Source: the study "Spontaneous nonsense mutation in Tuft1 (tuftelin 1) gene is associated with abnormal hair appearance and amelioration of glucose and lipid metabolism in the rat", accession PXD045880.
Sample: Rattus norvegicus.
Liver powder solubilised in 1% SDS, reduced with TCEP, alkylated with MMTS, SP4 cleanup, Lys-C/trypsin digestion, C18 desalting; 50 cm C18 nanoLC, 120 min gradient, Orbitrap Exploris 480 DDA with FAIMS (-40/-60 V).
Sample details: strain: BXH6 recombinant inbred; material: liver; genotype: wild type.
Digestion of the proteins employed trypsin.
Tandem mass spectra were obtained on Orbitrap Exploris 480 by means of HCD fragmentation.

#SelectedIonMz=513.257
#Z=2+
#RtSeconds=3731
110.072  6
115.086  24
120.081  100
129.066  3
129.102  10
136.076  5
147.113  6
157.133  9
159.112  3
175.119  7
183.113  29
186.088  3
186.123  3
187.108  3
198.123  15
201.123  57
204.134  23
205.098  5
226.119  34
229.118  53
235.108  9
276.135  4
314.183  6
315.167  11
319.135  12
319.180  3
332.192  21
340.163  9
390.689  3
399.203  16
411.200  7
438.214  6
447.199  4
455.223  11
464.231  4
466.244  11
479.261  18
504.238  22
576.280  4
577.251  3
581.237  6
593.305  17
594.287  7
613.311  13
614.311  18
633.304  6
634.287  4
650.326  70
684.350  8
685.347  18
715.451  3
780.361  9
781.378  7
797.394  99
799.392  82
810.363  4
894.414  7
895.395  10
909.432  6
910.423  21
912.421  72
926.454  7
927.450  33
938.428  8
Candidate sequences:
1. LDFGNFQGK (near certain)
Modifications: none; Formula: C47H68N12O14; Explained intensity: 57%; Backbone bonds with an ion: 8 of 8; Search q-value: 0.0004; Protein match: gamma-glutamylcyclotransferase (Ggct, D3ZPV8); Protein positions: 61-69; Taxon: Rattus norvegicus; Precursor neutral mass: 1024.499 Da; Stretches of unproven order: none
Ions assigned: y1 +K (147.113) | y2 +G (204.134) | y3 +Q (332.192) | y4 +F (479.261) | y5 +N (593.305) | y6 +G (650.326) | y7 +F (797.394) | y7++ (399.203) | y8 +D (912.421) | b2 +LD (229.118) | y1-H2O (129.102) | y2-H2O (186.123) | y2-NH3 (187.108) | y3-H2O (314.183) | y3-NH3 (315.167) | y5-NH3 (576.280) | y6-NH3 (633.304) | y7-NH3 (780.361) | y7-NH3++ (390.689) | y8-H2O (894.414) | y8-NH3 (895.395) | a2 (201.123) | QG internal (186.088) | FG internal (205.098) | FQ internal (276.135) | GNFQ internal (447.199) | F immonium (120.081)